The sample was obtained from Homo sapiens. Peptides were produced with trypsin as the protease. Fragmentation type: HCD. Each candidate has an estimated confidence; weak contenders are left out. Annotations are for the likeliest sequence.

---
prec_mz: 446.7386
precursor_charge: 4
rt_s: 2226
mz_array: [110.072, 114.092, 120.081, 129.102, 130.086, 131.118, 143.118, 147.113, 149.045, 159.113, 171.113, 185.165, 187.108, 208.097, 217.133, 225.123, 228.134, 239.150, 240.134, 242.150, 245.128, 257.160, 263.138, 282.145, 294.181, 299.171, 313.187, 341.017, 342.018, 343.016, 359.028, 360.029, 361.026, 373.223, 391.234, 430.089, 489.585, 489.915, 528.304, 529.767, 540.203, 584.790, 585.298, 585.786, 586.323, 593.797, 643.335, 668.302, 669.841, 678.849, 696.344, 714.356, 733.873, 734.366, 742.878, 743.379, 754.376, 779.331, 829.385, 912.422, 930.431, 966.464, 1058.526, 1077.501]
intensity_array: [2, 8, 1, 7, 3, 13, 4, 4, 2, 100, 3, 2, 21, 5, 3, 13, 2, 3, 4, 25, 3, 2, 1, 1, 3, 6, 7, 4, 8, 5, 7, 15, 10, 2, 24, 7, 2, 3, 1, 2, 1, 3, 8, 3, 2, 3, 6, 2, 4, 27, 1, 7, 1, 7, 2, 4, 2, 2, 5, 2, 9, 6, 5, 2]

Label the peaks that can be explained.
110.072 -> imm H | 120.081 -> imm F | 129.102 -> y(1)-H2O | 130.086 -> y(1)-NH3 | 143.118 -> internal AV-CO | 147.113 -> y(1) | 159.113 -> a(2) | 171.113 -> internal AV | 187.108 -> b(2) | 217.133 -> internal PF-CO | 228.134 -> internal VQ | 242.150 -> internal LQ | 245.128 -> internal PF | 257.160 -> internal QK | 294.181 -> y(2) | 299.171 -> internal QAV | 313.187 -> internal LQA | 373.223 -> y(3)-H2O | 391.234 -> y(3) | 529.767 -> y(9)^2 | 584.790 -> y(10)-H2O^2 | 593.797 -> y(10)^2 | 643.335 -> y(11)^2 | 669.841 -> y(12)-H2O^2 | 678.849 -> y(12)^2 | 696.344 -> y(6)-H2O | 714.356 -> y(6) | 733.873 -> y(13)-H2O^2 | 734.366 -> y(13)-NH3^2 | 742.878 -> y(13)^2 | 743.379 -> y(13)^2+i | 829.385 -> y(7) | 912.422 -> y(8)-H2O | 930.431 -> y(8) | 1058.526 -> y(9)

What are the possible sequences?
SVLQAVQKTDEGHPFK
ID confidence: 95%

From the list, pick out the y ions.
y1, y2, y3, y6, y7, y8, y9, y10, y11, y12 and y13.

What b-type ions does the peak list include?
b2.

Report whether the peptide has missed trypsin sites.
Number missed: 1, directly after K8.

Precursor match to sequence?
Since the calculated m/z is 446.7389, the error works out to -0.6 ppm.